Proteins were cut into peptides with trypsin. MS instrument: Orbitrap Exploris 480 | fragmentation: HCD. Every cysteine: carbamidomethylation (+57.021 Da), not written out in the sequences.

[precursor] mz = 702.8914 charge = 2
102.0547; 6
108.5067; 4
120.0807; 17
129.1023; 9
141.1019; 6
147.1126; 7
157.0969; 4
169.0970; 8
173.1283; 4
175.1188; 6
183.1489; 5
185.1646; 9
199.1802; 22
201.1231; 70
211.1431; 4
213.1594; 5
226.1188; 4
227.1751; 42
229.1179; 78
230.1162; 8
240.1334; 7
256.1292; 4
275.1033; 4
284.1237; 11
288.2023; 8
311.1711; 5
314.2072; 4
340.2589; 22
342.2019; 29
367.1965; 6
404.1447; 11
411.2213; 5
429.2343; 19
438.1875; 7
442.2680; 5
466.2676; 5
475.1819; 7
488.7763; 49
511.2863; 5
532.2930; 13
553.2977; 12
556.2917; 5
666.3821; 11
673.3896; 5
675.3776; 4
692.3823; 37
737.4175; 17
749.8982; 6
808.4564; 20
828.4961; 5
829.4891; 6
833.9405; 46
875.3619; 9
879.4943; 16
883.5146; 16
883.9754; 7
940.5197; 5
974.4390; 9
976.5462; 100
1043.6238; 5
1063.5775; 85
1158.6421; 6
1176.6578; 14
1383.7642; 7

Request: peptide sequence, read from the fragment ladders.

The precursor is at m/z 702.8914, its charge is 2+, and its neutral mass is 1403.768 Da.

With water plus a proton (19.018) as the starting point, the y ladder from the C-terminus reads:
y1 147.1126: +128.0948 = K
y3 367.1965: +220.0839 = a gap that could be G + Y
y4 466.2676: +99.0711 = V
y5 553.2977: +87.0301 = S
y6 666.3821: +113.0844 = L/I
y7 737.4175: +71.0354 = A
y8 808.4564: +71.0389 = A
y9 879.4943: +71.0379 = A
y10 976.5462: +97.0519 = P
y11 1063.5775: +87.0313 = S
y12 1176.6578: +113.0803 = L/I
From: last y ion; to: whole peptide (MH+); difference: 228.12 = a gap that could be D + L/I, or E + V

From the N-terminus, the b series, with one proton (1.007) as its origin:
b2 229.1179: +228.1106 = a gap that could be D + L/I, or E + V, or M + P
b3 342.2019: +113.0840 = L/I
b4 429.2343: +87.0324 = S

The steps fix <gap 228.1106>LSPAAALSV<gap 220.0839>K, where a mass stands for residues that they leave open. Leu and Ile weigh the same, so both are written L.

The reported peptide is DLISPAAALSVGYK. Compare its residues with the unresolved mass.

- DL: calculated 228.111, observed 228.1106
- GY: calculated 220.085, observed 220.0839
Its calculated mass is 1403.766 Da, and the precursor gives 1403.768.

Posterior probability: 0.99
Ion assignments:
129.1023	y1-H2O
141.1019	internal PA-CO
147.1126	y1
157.0969	internal VG
169.0970	internal PA
201.1231	a2
229.1179	b2
240.1334	internal PAA
256.1292	internal SPA
311.1711	internal PAAA
314.2072	a3
342.2019	b3
367.1965	y3
411.2213	b4-H2O
429.2343	b4
466.2676	y4
488.7763	y10²⁺
511.2863	internal PAAALS
532.2930	y11²⁺
553.2977	y5
666.3821	y6
737.4175	y7
808.4564	y8
879.4943	y9
976.5462	y10
1063.5775	y11
1158.6421	y12-H2O
1176.6578	y12
Likely co-fragmented peptide: LLLVPADPQDSKNAILEIR, charge 3, m/z 702.40; its peaks: y1 175.1188, b2 227.1751, y2 288.2023, b3 340.2589, y7 828.4961, y9 1043.6238, y12 1383.7642